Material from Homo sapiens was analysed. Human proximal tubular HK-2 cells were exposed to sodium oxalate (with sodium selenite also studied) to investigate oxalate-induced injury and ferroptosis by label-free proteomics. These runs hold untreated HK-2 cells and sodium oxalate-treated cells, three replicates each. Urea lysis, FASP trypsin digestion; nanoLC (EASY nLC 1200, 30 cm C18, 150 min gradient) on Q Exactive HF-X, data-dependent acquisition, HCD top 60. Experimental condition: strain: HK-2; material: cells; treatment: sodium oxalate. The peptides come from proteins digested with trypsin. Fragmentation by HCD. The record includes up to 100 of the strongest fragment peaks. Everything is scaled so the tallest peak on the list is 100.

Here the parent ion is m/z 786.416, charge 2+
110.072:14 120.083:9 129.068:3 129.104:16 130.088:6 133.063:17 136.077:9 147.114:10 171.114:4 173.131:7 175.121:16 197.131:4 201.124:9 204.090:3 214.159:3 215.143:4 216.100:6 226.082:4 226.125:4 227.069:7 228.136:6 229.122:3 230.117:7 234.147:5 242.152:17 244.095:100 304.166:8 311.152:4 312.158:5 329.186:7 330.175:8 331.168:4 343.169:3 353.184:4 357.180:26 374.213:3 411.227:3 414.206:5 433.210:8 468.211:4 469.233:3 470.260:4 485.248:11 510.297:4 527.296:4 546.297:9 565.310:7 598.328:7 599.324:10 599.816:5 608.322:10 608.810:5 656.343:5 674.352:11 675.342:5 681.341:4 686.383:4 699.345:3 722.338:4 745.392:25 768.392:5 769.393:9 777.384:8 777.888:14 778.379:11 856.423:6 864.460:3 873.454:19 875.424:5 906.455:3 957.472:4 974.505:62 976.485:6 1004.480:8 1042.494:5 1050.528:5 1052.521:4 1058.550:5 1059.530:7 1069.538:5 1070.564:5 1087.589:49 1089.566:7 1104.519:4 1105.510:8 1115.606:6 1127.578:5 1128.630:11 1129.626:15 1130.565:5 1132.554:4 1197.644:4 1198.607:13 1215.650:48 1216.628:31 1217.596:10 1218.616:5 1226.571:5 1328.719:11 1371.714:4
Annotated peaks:
175.121,y1
197.131,int LT-H2O
214.159,int QI-CO
215.143,int LT
216.100,a2
226.082,b2-H2O
227.069,b2-NH3
230.117,int TQ
242.152,int QI
244.095,b2
304.166,y2
329.186,a3
357.180,b3
433.210,y3
468.211,b4-NH3
485.248,b4
546.297,y4
598.328,b5
599.324,y10-H2O++
599.816,y10-NH3++
608.322,y10++
656.343,y5-H2O
674.352,y5
745.392,y6
856.423,y7-NH3
873.454,y7
957.472,y8-NH3
974.505,y8
1070.564,y9-NH3
1087.589,y9
1197.644,y10-H2O
1198.607,y10-NH3
1215.650,y10
1328.719,y11
Assignment: DQIQLTQAQLEER
Match probability: 0.99
PTMs: none
Chemical formula: C65H110N20O25
Share of listed intensity explained: 55%
Species: Homo sapiens
Termini: one end was not made by the enzyme
Residues whose order the peaks leave open: D1-Q2